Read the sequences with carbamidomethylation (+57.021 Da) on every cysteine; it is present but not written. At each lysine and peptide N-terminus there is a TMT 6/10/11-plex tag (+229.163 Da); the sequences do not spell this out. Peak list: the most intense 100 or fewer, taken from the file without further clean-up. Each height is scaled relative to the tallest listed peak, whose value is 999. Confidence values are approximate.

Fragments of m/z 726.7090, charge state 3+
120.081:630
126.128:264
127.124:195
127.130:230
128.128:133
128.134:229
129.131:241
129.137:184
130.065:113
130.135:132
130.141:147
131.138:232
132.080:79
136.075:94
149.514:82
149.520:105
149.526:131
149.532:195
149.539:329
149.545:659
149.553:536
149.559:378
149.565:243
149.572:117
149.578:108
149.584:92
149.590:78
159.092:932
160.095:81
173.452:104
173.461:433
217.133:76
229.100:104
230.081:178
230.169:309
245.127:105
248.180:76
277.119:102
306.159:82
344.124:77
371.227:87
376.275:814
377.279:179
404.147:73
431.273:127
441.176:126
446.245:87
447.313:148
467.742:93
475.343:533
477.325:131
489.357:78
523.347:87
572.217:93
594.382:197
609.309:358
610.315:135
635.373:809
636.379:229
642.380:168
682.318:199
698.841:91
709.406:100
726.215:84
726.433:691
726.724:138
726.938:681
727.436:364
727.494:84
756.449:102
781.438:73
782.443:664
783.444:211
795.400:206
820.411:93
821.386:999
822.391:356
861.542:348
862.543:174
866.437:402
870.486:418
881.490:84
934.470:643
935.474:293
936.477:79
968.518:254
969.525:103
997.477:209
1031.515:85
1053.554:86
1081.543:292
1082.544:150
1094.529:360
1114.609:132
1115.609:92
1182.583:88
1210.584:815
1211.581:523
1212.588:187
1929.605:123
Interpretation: SEYPDLFEWFCVK
Est. probability: 90%
Mods: only the fixed ones
Elemental formula: C98[13C]8H150N18[15N]2O27S
Calculated mass: 2177.0909 Da
Bond coverage: 10 of 12
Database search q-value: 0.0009
Protein: Protein disulfide isomerase CRELD2 (CRELD2, Q6UXH1)
Taxon: Homo sapiens
Measured neutral mass: 2177.105 Da
Matched peaks:
- 821.386: b5
- 159.092: imm. W
- 1210.584: b8
- 376.275: y1
- 635.373: y3
- 782.443: y4
- 934.470: b6
- 120.081: imm. F
- 475.343: y2
- 1211.581: b8+i
- 609.309: b3
- 822.391: b5+i
- 230.169: cleaved tag
- 935.474: b6+i
- 1081.543: b7
- 126.128: reporter ion
- 968.518: y5
- 129.131: reporter ion
- 131.138: reporter ion
- 127.130: reporter ion
- 128.134: reporter ion
- 636.379: y3+i
- 783.444: y4+i
- 127.124: reporter ion
- 1212.588: b8+2i
- 129.137: reporter ion
- 377.279: y1+i
- 1082.544: b7+i
- 130.141: reporter ion
- 610.315: b3+i
- 128.128: reporter ion
- 130.135: reporter ion
- 969.525: y5+i
- 277.119: FE internal
- 136.075: imm. Y
- 1182.583: a8
- 446.245: b2
- 160.095: imm. W+i
- 936.477: b6+2i

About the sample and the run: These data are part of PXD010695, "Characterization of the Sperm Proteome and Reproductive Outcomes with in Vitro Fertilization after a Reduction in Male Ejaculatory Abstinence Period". Material from Homo sapiens was analysed. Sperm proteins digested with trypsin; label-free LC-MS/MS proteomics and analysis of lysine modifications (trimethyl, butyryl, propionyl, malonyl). The sample: material: sperm from semen; clinical group: normal. Enzyme: trypsin. Setup: Orbitrap Fusion, HCD.